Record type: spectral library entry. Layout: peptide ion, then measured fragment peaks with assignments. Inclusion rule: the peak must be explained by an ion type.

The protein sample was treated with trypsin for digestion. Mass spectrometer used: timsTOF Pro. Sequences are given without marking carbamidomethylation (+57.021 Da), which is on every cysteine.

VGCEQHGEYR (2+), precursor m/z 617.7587
338.180;0.262 (y2)
386.663;0.091 (y6-NH3 2+)
450.691;0.095 (y7-H2O 2+)
521.700;0.127 (b9-H2O 2+)
522.189;0.087 (b9-NH3 2+)
524.239;1.000 (y4)
530.705;0.086 (b9 2+)
531.200;0.194 (y8-NH3 2+)
539.719;0.154 (y8 2+)
540.218;0.173 (y8 2+ isotope)
556.206;0.087 (b5-H2O)
568.226;0.643 (y9 2+)
574.219;0.090 (b5)
608.750;0.201 (p-H2O 2+)
644.275;0.089 (y5-NH3)
661.296;0.682 (y5)
711.280;0.125 (b6)
789.354;0.441 (y6)
897.341;0.188 (b8)
918.398;0.180 (y7)
Probability correct: 0.99

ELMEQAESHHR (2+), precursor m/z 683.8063
215.135;0.138 (a2)
243.133;0.075 (b2)
312.170;0.202 (y2)
374.173;0.262 (b3)
449.238;0.139 (y3)
497.215;0.080 (y8 2+)
536.260;0.457 (y4)
554.229;0.218 (y9-NH3 2+)
562.744;0.502 (y9 2+)
563.242;0.588 (y9 2+ isotope)
610.768;0.089 (y10-NH3 2+)
613.260;0.162 (b5-H2O)
665.300;0.632 (y5)
674.815;0.084 (p-H2O 2+)
675.299;0.734 (p-NH3 2+)
736.340;1.000 (y6)
813.332;0.073 (b7-H2O)
847.369;0.088 (y7-NH3)
864.392;0.707 (y7)
993.442;0.448 (y8)
1038.424;0.079 (b9-NH3)
1124.474;0.232 (y9)
Probability correct: 0.99

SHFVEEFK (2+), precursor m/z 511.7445
225.095;0.200 (b2)
241.078;0.137 (internal-EE-H2O)
247.140;0.146 (internal-FV)
259.089;0.185 (internal-EE)
294.176;0.461 (y2)
354.156;0.151 (b3-H2O)
372.161;0.751 (b3)
376.184;0.390 (internal-FVE)
405.210;0.376 (y3-H2O)
423.219;0.209 (y3)
453.224;0.086 (b4-H2O)
468.229;0.279 (y7 2+)
505.220;0.132 (internal-FVEE)
534.250;0.188 (y4-H2O)
552.261;0.291 (y4)
600.275;0.574 (b5)
651.327;0.663 (y5)
729.308;0.456 (b6)
798.392;1.000 (y6)
Probability correct: 0.99

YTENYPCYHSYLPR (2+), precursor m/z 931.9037
272.168;0.333 (y2)
635.346;0.392 (y5)
671.263;1.000 (b5)
678.307;0.583 (y10 2+)
735.323;0.325 (y11 2+)
772.412;0.378 (y6)
799.846;0.458 (y12 2+)
922.905;0.353 (p-H2O 2+)
923.394;0.578 (p-NH3 2+)
1192.565;0.320 (y9)
Probability correct: 0.99